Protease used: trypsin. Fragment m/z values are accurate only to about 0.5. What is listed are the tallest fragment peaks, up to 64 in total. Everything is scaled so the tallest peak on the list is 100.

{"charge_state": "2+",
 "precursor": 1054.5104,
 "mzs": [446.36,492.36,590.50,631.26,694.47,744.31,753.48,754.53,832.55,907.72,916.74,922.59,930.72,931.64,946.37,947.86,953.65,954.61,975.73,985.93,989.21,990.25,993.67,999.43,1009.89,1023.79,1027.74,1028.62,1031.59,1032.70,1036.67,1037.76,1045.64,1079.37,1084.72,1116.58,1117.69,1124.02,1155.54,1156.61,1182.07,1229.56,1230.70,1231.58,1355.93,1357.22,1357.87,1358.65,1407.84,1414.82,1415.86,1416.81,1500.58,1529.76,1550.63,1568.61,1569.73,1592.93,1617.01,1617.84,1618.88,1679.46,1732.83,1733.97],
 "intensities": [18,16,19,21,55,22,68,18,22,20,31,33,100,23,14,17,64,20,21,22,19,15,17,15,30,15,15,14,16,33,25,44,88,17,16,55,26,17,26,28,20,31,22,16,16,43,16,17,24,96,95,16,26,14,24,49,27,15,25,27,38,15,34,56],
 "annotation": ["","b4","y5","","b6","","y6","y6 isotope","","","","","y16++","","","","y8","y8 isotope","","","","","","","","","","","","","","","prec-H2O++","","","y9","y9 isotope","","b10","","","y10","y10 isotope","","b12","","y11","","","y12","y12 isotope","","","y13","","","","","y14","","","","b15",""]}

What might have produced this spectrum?
TFKDSDGQLYSLYVDTQK (confidence 99%)

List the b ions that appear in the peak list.
b4, b6, b10, b12 and b15.

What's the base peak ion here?
The annotation at m/z 930.72 is y16++, which stands for the last 16 residues (KDSDGQLYSLYVDTQK), charge 2+.